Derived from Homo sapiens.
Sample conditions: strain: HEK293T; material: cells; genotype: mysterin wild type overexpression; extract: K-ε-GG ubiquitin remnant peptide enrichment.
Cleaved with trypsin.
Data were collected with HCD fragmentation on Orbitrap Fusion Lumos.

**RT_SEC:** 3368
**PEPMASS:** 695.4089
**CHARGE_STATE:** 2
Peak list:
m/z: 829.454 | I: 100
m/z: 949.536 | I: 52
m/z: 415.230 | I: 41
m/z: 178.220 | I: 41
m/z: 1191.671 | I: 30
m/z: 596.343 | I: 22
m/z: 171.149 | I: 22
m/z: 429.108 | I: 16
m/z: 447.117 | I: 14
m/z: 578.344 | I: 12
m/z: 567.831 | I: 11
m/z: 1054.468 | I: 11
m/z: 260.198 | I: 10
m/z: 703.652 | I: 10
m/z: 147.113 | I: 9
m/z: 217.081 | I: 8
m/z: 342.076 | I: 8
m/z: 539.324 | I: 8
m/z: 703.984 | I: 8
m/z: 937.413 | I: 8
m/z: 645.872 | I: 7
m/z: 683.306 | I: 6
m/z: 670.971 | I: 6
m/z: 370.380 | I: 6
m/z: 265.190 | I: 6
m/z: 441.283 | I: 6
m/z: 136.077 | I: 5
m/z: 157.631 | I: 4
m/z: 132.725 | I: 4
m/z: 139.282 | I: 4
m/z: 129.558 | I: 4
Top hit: VVK[+114.0429]GQVEYLLK
Confidence in the match: confident
Modified residues: a diglycine remnant of ubiquitin on K3; Formula: C64H108N16O18; Theoretical neutral mass: 1388.8028 Da; Precursor mass error: +0.4 ppm; Matched intensity: 33%; Backbone bonds with an ion: 5 of 10; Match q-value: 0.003; From protein: Chromobox protein homolog 5 (CBX5, P45973)
Explained peaks:
m/z 136.077: Y immonium
m/z 147.113: y1
m/z 171.149: a2
m/z 260.198: y2
m/z 441.283: b3
m/z 596.343: y9++
m/z 645.872: y10++
m/z 949.536: y8
m/z 1191.671: y9